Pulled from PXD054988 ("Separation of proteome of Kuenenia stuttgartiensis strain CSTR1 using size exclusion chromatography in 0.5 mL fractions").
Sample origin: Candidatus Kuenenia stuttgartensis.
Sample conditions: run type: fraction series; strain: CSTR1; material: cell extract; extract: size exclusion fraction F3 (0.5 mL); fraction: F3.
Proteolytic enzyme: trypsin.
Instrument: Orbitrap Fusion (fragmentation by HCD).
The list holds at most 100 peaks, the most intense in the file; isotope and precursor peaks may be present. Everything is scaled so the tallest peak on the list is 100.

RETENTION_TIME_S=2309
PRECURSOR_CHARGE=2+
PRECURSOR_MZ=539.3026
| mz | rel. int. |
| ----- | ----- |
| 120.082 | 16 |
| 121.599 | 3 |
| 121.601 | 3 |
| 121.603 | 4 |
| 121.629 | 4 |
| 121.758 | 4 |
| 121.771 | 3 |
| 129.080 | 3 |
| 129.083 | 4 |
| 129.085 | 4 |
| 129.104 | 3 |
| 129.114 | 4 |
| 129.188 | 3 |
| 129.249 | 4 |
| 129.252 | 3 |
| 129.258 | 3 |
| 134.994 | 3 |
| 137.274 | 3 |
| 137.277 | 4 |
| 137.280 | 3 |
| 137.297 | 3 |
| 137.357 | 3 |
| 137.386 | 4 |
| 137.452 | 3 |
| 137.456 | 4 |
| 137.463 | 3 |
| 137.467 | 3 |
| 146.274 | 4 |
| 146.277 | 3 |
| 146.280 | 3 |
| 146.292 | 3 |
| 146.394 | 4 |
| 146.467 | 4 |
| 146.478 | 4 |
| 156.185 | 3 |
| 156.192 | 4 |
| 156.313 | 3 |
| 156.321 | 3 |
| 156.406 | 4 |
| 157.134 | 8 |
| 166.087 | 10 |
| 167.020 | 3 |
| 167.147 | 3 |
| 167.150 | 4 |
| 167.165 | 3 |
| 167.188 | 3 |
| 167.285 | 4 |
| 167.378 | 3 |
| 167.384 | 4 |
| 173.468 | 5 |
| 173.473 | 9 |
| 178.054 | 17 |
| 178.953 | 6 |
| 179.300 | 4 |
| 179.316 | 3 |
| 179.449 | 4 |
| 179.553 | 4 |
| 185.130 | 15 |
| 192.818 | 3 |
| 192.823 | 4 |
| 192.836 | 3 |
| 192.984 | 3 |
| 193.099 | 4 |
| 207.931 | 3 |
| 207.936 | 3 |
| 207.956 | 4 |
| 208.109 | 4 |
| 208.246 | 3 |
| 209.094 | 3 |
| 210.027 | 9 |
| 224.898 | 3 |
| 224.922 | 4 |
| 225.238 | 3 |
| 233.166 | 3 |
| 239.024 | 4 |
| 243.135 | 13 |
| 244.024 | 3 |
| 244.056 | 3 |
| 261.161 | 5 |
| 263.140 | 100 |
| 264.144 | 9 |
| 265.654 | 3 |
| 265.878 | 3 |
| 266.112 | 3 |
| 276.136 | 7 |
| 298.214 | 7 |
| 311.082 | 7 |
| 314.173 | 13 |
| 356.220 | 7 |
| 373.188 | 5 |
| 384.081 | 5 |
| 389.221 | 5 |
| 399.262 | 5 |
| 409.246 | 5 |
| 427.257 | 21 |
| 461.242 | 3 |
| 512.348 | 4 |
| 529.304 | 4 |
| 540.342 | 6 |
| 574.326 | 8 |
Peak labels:
166.087 y1
263.140 y2
185.130 b2
298.214 b3
427.257 b4
373.188 y3-H2O
409.246 b4-H2O
157.134 a2
399.262 a4
314.173 int. ALE
356.220 int. LEL
389.221 int. LFQ
120.082 immonium F
264.144 y2 isotope
Candidates:
  IALELFQPF [probable]
PTMs: none
Molecular formula: C54H80N10O13
Calculated monoisotopic mass: 1076.5906 Da
Precursor mass error: +0.0 ppm
Intensity explained: 39%
Backbone bonds with an ion: 5 of 8
Precursor neutral mass: 1076.591 Da